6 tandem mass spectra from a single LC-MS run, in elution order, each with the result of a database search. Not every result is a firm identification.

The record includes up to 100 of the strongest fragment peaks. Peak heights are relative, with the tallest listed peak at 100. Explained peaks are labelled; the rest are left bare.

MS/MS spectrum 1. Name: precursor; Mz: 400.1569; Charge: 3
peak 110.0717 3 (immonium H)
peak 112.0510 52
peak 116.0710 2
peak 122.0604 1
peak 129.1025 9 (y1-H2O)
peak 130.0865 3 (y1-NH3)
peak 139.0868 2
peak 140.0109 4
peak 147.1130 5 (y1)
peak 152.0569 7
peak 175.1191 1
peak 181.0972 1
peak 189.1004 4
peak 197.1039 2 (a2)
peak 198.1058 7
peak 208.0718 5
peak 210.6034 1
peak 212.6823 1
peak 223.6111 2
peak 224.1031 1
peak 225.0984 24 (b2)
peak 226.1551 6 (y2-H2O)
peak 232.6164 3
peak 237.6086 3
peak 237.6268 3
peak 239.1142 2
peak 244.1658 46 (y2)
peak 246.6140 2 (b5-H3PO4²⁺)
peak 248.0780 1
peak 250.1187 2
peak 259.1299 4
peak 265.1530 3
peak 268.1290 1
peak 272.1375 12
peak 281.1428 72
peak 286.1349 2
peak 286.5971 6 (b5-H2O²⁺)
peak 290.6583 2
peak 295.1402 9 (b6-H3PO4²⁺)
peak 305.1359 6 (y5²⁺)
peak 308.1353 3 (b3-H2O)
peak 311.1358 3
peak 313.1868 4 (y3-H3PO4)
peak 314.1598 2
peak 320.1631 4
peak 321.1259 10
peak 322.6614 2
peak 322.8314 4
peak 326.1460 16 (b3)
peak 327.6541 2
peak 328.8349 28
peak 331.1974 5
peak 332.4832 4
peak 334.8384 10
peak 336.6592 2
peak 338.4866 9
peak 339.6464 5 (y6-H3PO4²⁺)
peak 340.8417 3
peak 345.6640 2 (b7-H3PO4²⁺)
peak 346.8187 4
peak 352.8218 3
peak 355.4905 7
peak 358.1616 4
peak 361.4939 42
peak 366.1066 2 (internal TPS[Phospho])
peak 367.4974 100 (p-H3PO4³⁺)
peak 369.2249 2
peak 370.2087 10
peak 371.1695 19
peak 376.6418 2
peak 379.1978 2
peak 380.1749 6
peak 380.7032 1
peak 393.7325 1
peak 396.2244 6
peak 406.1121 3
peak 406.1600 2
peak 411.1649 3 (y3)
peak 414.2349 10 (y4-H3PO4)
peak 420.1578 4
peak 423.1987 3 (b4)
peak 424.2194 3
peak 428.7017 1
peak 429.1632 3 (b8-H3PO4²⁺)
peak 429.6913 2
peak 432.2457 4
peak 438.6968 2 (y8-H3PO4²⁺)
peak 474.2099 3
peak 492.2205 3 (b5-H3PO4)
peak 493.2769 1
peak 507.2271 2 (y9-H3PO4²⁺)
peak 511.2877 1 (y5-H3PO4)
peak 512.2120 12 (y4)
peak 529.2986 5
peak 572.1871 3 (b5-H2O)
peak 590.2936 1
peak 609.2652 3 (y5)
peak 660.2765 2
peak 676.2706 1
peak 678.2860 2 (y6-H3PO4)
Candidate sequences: {"SHTPS[Phospho]PTS[Phospho]PK": "75%", "SHTPS[Phospho]PT[Phospho]SPK": "25%"}

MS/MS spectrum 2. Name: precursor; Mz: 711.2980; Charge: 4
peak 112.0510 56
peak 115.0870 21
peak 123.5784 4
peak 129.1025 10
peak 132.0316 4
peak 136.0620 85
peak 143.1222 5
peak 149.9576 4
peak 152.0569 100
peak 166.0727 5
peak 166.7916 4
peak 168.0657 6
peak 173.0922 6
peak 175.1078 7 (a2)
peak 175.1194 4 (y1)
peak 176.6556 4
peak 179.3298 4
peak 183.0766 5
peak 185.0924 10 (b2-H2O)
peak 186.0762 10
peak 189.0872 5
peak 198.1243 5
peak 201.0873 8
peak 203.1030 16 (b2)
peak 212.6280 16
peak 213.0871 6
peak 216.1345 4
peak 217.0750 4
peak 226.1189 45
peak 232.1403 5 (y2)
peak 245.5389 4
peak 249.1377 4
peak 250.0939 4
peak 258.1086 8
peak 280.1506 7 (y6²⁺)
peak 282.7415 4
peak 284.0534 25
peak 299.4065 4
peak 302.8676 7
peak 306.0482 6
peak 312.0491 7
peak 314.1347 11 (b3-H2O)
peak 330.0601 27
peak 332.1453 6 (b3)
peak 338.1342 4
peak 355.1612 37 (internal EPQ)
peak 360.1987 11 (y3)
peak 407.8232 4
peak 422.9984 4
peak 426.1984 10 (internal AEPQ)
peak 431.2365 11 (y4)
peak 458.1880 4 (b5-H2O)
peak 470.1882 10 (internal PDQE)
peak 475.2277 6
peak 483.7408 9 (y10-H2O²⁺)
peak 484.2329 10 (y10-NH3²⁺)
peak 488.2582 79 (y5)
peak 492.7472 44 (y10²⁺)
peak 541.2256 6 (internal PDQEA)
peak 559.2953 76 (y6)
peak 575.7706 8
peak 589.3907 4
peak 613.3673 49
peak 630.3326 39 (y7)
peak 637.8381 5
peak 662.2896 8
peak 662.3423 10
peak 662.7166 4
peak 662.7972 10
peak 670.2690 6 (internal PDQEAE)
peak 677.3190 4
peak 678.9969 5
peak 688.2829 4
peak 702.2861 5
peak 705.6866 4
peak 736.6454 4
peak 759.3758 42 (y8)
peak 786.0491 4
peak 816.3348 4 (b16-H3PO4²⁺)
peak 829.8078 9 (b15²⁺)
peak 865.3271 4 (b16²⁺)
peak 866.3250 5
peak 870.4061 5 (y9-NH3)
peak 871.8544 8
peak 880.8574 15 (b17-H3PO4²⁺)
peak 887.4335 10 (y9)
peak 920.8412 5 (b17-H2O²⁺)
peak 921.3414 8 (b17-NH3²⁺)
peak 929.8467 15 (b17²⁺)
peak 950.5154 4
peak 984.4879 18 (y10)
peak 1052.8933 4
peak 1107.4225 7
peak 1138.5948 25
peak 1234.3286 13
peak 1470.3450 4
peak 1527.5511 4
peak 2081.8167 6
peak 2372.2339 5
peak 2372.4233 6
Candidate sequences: {"TTESGSDS[Phospho]ESKPDQEAEPQEAAGAQGR": "25%", "TTES[Phospho]GSDSESKPDQEAEPQEAAGAQGR": "25%", "TTESGS[Phospho]DSESKPDQEAEPQEAAGAQGR": "25%", "TTESGSDSES[Phospho]KPDQEAEPQEAAGAQGR": "20%"}

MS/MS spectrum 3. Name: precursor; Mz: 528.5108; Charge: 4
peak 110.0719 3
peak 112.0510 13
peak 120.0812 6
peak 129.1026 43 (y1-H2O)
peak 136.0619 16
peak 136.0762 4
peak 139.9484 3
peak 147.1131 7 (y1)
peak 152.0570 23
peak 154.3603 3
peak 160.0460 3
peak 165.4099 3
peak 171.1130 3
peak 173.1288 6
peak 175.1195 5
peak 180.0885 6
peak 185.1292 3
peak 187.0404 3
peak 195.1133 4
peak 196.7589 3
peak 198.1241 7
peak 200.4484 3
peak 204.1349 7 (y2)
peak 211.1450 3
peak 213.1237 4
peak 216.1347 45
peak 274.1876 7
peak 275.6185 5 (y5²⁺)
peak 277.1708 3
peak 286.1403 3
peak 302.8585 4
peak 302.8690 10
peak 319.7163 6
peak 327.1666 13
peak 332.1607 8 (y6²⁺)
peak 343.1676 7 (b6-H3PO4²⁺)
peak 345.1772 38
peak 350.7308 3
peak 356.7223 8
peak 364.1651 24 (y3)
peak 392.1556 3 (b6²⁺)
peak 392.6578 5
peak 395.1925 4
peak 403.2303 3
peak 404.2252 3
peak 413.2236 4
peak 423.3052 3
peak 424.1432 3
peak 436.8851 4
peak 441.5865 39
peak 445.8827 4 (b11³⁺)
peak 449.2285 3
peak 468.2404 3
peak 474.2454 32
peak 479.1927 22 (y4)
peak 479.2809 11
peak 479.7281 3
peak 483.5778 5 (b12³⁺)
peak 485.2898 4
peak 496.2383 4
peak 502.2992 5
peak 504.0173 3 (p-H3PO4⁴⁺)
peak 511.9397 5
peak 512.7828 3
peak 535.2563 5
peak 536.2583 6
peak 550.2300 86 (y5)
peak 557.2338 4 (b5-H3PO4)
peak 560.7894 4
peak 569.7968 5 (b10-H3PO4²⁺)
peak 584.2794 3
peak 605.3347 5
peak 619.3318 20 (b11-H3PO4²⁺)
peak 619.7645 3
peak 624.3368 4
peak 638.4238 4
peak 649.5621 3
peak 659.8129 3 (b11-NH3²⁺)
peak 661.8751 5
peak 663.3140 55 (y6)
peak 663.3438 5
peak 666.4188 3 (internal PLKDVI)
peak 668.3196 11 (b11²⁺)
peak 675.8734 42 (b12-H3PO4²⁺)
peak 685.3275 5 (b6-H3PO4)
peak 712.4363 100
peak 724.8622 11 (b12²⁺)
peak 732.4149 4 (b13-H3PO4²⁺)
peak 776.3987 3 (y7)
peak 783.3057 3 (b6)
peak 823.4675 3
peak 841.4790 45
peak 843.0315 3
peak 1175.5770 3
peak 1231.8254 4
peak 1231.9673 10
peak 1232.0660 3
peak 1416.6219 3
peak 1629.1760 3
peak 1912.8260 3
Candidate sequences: {"T[Phospho]DSRDKPLKDVIIADC[Carbamidomethyl]GK": "55%", "TDS[Phospho]RDKPLKDVIIADC[Carbamidomethyl]GK": "40%"}

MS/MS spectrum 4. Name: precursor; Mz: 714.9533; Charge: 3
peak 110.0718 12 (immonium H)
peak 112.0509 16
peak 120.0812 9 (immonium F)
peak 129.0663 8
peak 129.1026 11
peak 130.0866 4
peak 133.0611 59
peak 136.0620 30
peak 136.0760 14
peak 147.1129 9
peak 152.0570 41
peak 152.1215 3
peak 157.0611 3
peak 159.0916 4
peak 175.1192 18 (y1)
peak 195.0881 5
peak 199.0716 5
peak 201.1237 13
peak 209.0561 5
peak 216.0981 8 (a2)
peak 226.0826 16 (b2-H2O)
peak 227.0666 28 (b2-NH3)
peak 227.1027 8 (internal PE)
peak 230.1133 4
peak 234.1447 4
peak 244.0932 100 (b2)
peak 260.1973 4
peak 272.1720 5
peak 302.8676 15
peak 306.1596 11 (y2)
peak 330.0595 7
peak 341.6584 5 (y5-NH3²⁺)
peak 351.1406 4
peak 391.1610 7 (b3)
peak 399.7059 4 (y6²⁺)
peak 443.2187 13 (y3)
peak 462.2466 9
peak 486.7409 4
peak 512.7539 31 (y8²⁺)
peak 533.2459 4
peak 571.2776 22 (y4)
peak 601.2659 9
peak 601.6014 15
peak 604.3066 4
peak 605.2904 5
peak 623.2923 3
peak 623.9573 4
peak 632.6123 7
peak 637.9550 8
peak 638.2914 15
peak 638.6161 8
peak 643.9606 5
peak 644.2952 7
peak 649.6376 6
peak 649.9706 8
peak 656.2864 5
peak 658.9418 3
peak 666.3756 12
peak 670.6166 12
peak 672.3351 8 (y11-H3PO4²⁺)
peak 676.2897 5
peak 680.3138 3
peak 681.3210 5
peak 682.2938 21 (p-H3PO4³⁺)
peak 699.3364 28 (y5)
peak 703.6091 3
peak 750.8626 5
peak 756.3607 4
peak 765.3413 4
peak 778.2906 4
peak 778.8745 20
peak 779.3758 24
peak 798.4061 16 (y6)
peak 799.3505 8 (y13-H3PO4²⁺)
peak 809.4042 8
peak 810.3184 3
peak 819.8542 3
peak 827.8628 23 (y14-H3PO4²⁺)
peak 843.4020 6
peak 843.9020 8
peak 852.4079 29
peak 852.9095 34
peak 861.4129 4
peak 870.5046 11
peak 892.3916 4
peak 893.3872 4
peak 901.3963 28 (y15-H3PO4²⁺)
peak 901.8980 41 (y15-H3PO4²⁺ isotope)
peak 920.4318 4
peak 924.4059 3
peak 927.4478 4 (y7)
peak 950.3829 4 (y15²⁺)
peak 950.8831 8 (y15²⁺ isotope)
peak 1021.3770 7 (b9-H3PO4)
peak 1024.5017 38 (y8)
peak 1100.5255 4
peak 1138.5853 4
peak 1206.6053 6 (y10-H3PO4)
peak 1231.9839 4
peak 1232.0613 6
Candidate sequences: {"DQFGS[Phospho]SHS[Phospho]LPEVQQHMR": "50%", "DQFGSS[Phospho]HS[Phospho]LPEVQQHMR": "45%"}

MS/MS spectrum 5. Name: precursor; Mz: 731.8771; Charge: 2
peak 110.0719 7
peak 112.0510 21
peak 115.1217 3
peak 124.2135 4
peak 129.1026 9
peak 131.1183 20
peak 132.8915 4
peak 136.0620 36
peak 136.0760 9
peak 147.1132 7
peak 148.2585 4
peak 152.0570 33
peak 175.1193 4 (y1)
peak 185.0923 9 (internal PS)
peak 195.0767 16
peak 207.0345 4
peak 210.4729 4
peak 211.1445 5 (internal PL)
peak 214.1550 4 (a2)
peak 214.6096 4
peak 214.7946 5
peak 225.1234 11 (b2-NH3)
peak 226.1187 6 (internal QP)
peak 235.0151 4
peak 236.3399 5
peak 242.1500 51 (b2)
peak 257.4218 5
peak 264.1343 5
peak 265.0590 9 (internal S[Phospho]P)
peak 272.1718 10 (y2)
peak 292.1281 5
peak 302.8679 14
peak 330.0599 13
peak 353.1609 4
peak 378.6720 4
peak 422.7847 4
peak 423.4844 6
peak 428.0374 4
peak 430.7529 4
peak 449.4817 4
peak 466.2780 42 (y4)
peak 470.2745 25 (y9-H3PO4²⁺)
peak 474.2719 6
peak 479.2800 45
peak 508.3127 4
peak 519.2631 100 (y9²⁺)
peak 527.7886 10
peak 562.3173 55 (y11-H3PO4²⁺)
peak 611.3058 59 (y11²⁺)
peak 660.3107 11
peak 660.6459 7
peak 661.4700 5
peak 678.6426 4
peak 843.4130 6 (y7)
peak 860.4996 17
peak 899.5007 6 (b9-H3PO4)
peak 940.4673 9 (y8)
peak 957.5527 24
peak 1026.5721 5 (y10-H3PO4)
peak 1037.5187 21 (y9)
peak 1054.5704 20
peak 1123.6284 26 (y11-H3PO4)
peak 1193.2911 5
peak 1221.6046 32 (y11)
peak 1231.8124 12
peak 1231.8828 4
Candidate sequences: {"LQPSPPPLS[Phospho]PPPR": "80%", "LQPS[Phospho]PPPLSPPPR": "20%"}

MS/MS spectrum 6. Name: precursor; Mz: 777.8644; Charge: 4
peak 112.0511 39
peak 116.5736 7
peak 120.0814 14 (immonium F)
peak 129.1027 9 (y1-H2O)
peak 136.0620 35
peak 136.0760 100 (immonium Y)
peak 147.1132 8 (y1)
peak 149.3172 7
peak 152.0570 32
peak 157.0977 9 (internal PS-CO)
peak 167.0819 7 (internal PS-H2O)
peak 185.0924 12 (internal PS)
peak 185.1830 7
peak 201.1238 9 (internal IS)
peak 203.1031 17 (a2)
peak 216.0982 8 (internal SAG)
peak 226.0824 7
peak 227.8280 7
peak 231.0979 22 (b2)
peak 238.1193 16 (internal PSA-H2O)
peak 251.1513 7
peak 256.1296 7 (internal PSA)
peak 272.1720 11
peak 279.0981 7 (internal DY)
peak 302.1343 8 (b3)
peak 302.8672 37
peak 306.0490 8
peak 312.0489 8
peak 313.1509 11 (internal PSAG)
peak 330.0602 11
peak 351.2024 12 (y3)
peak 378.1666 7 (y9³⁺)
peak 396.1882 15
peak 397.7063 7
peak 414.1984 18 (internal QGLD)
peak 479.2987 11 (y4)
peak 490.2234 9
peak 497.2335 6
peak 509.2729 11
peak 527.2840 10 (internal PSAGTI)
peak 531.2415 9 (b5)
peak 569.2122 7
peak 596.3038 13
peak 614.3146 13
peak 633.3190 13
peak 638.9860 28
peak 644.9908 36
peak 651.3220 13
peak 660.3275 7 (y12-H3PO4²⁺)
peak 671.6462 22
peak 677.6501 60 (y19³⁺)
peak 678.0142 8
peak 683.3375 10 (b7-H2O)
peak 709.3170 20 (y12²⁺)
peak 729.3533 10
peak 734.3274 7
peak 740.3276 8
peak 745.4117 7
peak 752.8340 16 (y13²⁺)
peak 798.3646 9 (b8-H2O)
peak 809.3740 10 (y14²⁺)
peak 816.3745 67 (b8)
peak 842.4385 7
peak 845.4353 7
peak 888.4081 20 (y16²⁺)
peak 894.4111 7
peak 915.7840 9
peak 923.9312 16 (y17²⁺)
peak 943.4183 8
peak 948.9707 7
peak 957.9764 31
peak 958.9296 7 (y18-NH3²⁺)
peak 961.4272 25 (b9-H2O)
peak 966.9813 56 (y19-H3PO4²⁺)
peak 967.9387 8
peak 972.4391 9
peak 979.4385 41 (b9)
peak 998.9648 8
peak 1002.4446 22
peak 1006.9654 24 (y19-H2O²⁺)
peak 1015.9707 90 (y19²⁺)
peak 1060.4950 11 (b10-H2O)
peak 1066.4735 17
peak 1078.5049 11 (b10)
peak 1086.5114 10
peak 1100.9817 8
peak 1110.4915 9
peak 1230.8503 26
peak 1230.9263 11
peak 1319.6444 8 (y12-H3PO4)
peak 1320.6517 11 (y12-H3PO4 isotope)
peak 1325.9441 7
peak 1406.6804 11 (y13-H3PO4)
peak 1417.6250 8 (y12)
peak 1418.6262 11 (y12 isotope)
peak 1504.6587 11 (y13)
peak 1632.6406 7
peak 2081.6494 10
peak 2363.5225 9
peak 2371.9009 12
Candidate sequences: {"TEATQGLDYVPSAGTISPTSS[Phospho]LEEDKGFK": "40%", "TEATQGLDYVPSAGTISPTS[Phospho]SLEEDKGFK": "35%", "TEATQGLDYVPSAGTISPT[Phospho]SSLEEDKGFK": "20%"}

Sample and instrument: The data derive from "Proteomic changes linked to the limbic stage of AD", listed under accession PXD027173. The analysed material came from Homo sapiens. Cryostat sections lysed in SDS/DTT, alkylated, ethanol precipitated; lysines chemically acetylated with NAS-d3 for global/acetylome, or Fe(III)-IMAC phosphopeptide enrichment; tryptic digestion; nanoLC C18 on Q Exactive HF-X, top20 or top15 DDA. Conditions of this sample: material: brain tissue, entorhinal cortex; clinical group: Alzheimer's disease (Braak stage III-IV); extract: Fe(III)-IMAC phosphopeptide enrichment. Digestion: trypsin. Fragmentation method: HCD.